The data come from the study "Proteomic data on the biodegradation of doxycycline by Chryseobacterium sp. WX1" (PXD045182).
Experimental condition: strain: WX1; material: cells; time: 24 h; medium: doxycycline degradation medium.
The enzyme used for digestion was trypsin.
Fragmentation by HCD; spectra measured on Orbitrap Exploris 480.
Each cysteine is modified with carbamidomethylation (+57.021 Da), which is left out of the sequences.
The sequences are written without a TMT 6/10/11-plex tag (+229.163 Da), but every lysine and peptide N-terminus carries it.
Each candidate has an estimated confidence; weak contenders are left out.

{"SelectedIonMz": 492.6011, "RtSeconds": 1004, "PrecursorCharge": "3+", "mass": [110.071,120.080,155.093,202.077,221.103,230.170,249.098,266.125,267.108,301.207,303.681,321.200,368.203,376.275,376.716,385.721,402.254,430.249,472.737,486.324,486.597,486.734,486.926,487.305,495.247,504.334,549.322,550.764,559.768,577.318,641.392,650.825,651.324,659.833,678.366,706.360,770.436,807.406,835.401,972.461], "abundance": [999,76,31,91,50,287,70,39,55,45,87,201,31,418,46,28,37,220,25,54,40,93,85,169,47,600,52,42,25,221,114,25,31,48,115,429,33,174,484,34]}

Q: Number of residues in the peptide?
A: Residue count: 8.

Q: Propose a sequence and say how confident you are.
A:
1) AEFEQ(deam)HQK | high, 99%

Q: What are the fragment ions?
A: H immonium 110.07; y2 504.33; b5 835.40; b4 706.36; y1 376.28; whole tag 230.17; b3 577.32; b2 430.25; y3^2 321.20; a5 807.41; y2-NH3 487.31; a4 678.37; y3 641.39; b6^2 486.73; precursor-NH3^3 486.93; F immonium 120.08; internal-Q(deam)H 267.11; y2-H2O 486.32; a3 549.32; b1 301.21; b7^2 550.76; precursor-H2O^3 486.60; internal-HQ 266.13; a2 402.25; b6 972.46; y4 770.44; y4^2 385.72

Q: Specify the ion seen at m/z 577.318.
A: m/z 577.318 is due to b3, that is, the first 3 residues (AEF), charge 1+.